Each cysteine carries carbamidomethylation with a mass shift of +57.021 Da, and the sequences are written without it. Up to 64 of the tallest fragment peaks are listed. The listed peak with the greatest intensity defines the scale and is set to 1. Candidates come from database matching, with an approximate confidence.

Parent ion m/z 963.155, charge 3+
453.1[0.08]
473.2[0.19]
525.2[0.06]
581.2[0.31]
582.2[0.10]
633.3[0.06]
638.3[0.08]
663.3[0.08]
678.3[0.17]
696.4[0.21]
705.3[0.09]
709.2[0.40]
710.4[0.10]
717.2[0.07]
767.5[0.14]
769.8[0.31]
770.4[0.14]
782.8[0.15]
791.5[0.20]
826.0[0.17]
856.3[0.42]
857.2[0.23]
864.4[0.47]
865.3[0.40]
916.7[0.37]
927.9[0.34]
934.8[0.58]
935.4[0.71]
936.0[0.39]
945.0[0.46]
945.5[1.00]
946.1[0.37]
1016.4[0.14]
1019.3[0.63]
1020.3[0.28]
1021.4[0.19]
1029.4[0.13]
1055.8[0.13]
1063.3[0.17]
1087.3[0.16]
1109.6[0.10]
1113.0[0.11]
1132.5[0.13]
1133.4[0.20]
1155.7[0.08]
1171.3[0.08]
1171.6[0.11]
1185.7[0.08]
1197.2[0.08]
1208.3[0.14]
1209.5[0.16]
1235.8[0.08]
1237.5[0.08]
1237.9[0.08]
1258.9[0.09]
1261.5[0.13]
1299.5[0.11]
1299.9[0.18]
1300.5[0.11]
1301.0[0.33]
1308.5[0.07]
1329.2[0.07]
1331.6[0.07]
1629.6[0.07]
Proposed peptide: PYVLPFFPLYATFAQLYFQQYDR, 99%
PTMs: none; Calculated mass: 2886.4421 Da; Source protein: Endoplasmic reticulum transmembrane helix translocase (SPF1, P39986); Location: 27-49; Species: Saccharomyces cerevisiae; Measured neutral mass: 2886.443 Da; Order not fixed by the main ion series: P1-L4, P5-F6, P8-Y10, A14-Q15, D22-R23
Ions assigned:
453.1: y3+ +YDR
581.2: y4+ +Q
709.2: y5+ +Q
856.3: y6+ +F
1019.3: y7+ +Y
1132.5: y8+ +L
1331.6: y10+ +AQ
826.0: y13++ +ATF
1208.3: y19++
473.2: b4+
717.2: b6+ +PF
864.4: b7+ +F
1237.5: b10+ +PLY
1308.5: b11+ +A
705.3: b12++ +T
935.4: b16++
1016.4: b17++ +Y
1299.9: b21++
696.4: b12-H2O++
769.8: b13-H2O++
582.2: y4+ 13C
710.4: y5+ 13C
857.2: y6+ 13C
1020.3: y7+ 13C

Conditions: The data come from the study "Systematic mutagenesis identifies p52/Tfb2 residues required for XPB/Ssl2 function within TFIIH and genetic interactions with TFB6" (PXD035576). Species of origin: Saccharomyces cerevisiae. Sample details: material: Rad3-protein A immunoprecipitate (TFIIH) from whole-cell extract; medium: CSM minus leucine; extract: IgG pull-down, TEV elution, trypsin digest. Digest: trypsin. The peptides were measured on Orbitrap Eclipse. Fragments were measured at unit resolution, so match them within 0.5 m/z.